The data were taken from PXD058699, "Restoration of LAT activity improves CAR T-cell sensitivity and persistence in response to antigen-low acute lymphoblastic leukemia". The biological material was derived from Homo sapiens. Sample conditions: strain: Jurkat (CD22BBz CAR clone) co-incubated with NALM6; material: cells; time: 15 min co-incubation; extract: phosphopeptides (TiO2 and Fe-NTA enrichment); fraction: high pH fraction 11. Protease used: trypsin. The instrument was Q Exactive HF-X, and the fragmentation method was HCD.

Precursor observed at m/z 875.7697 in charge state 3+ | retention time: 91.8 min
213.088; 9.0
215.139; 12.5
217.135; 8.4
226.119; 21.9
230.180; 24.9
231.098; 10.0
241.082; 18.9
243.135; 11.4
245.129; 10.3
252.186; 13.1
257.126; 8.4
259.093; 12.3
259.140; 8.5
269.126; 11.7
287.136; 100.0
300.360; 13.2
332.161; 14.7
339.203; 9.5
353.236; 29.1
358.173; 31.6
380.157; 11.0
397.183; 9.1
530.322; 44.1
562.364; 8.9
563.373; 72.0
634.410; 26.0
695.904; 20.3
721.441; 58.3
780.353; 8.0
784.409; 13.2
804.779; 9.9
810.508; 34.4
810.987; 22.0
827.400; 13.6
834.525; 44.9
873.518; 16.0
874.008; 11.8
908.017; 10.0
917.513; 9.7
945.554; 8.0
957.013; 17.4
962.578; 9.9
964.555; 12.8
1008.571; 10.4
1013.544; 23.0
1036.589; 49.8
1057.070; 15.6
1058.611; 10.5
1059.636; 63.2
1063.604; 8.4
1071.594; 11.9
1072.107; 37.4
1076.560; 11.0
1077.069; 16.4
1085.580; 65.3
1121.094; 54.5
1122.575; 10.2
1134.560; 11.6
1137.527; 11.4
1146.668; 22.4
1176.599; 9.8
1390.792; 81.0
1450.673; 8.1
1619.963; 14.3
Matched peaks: 252.186 y2 | 353.236 y3 | 563.373 y5 | 634.410 y6 | 721.441 y7 | 834.525 y8 | 962.578 y9 | 1059.636 y10 | 530.322 y10^2 | 1146.668 y11 | 1390.792 y13 | 695.904 y13^2 | 1619.963 y15 | 1134.560 y21^2 | 287.136 b3 | 358.173 b4 | 945.554 y9-NH3 | 957.013 y18-H3PO4^2 | 1013.544 y19-H3PO4^2 | 1057.070 y20-H3PO4^2 | 1085.580 y21-H3PO4^2 | 1121.094 y22-H3PO4^2 | 269.126 b3-H2O | 397.183 b5-H2O | 1137.527 b12-H3PO4 | 259.140 a3 | 215.139 internal IT | 217.135 internal PF-CO | 226.119 internal PQ | 230.180 internal PK(+4) | 245.129 internal PF | 257.126 internal GQA | 332.161 internal PFS | 339.203 internal PQL
Proposed peptides:
1) TGQAGSLS(ph)GS(ph)PK(+4)PFSPQLSAPITTK(+4) - 98%
Calculated monoisotopic mass: 2624.2740 Da; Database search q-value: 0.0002; Taxon: Homo sapiens; Precursor neutral mass: 2624.287 Da; Residues whose order the peaks leave open: T1-Q3, G5-S10, P11-K12, P13-F14, P21-I22, T24-K25